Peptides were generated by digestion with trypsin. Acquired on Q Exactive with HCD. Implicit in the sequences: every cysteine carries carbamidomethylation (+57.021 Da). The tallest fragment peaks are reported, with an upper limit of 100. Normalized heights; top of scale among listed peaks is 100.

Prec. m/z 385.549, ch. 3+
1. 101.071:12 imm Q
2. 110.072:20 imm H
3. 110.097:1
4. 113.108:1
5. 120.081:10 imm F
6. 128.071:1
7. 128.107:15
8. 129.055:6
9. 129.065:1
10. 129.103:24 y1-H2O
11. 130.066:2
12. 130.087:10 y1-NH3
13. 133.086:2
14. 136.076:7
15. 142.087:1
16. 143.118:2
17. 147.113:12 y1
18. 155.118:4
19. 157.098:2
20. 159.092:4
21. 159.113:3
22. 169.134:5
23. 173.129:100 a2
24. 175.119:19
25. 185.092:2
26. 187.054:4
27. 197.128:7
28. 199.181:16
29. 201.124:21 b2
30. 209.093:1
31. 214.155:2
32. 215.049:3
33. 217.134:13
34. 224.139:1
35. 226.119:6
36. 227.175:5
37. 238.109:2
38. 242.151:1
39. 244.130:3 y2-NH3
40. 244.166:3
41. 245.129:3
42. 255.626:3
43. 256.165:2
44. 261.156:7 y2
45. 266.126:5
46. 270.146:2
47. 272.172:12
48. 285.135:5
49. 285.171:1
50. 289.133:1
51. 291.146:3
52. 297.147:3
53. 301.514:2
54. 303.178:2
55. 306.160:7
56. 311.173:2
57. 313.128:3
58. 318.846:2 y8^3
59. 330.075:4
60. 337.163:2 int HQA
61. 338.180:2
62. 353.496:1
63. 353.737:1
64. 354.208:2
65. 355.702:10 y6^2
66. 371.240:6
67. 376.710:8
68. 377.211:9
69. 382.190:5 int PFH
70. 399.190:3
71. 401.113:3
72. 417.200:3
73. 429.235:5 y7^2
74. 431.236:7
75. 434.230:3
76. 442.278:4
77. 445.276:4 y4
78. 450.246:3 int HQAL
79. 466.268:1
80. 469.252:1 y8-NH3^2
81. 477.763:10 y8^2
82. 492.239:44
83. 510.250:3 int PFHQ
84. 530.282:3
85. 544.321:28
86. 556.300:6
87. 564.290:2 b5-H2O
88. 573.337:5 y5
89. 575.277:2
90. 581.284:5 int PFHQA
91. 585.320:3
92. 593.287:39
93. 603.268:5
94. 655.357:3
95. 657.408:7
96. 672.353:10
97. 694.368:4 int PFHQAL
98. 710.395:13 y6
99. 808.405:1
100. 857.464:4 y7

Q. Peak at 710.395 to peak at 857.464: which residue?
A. Observed 147.069, residue mass 147.068, matched to phenylalanine (F).

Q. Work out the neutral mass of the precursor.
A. 1153.625 Da, found by subtracting 1.00728 from the m/z and multiplying the difference by 3.

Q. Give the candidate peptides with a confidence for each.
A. TVPFHQALNK (99%)